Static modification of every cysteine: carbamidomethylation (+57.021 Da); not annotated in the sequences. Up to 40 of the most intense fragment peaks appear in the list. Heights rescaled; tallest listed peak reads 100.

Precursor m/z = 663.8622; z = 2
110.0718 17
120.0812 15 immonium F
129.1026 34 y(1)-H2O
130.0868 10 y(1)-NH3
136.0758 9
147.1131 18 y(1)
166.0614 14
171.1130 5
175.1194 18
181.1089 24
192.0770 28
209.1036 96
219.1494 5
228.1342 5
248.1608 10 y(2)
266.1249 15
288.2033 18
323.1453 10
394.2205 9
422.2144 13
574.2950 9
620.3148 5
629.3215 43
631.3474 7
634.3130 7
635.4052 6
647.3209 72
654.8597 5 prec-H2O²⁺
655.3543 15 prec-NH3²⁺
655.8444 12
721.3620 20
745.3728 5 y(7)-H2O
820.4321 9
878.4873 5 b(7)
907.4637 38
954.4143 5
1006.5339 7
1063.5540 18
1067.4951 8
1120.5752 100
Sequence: RIFFVTNNSTK
Certainty: 90%
Other contenders: none
Formula: C60H95N17O17; Calculated mass: 1325.7092 Da; Protein's organism: Ectocarpus siliculosus; Order not shown by the fragments: R1-N7, N8-S9
Probable co-eluting peptide: AHGGVSVFGGVGER (2+, m/z 664.84): y(1) (175.1194); b(2) (209.1036); b(3) (266.1249); b(4) (323.1453); b(5) (422.2144); y(6) (574.2950); y(7) (721.3620); y(8) (820.4321); y(9) (907.4637); y(10) (1006.5339); y(11) (1063.5540); y(12) (1120.5752)

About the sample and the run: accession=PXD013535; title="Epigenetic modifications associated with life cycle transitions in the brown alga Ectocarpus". The sample was obtained from Ectocarpus siliculosus. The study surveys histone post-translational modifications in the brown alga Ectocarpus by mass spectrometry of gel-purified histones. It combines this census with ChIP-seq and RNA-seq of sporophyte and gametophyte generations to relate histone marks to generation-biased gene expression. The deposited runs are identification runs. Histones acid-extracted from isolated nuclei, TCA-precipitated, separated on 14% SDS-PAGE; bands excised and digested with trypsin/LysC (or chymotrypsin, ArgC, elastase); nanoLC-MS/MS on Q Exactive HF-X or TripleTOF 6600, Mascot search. Recorded for this sample: strain: Ec32; material: histones from isolated nuclei; extract: acid-extracted histones, SDS-PAGE gel band, protease digest. Protein digestion was performed with trypsin. Recorded with HCD fragmentation (instrument: Q Exactive HF-X).